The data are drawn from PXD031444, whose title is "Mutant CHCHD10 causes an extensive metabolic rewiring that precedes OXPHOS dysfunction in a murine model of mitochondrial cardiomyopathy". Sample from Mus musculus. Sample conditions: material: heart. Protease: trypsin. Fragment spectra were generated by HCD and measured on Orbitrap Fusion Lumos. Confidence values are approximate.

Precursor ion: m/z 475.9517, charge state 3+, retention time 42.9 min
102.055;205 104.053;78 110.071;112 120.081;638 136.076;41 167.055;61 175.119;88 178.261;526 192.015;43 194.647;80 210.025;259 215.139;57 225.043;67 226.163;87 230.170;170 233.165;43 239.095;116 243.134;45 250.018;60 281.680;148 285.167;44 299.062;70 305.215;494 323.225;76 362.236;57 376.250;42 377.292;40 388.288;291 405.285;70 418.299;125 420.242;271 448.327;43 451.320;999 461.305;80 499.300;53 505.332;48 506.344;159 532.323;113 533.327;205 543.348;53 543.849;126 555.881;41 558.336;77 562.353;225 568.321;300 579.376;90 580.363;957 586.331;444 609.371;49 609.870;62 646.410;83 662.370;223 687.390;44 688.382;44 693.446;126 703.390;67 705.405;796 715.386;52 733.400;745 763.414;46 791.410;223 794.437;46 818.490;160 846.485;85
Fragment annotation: 451.32 [y1 +K[TMTpro]]; 226.16 [y1 2+]; 580.36 [y2 +E]; 693.45 [y3 +I]; 285.17 [b2 +RQ]; 499.30 [b4 +LT]; 586.33 [b5 +S]; 733.40 [b6 +F]; 846.49 [b7 +I]; 562.35 [y2-H2O]; 281.68 [y2-H2O 2+]; 568.32 [b5-H2O]; 715.39 [b6-H2O]; 558.34 [a5]; 705.41 [a6]; 818.49 [a7]; 215.14 [int(LT)]; 243.13 [int(IE)]; 102.06 [imm(E)]; 120.08 [imm(F)]; 305.22 [whole tag]
Matches:
- RQLTSFIEK[TMTpro] (confidence 99%)
Error: +1.4 ppm
Explained intensity: 59%
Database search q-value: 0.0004
From protein: Vitamin D-binding protein (Gc, P21614)
Position in protein: 394-402
Species: Mus musculus
Precursor neutral mass: 1424.833 Da
Order not fixed by the main ion series: R1-Q2, L3-T4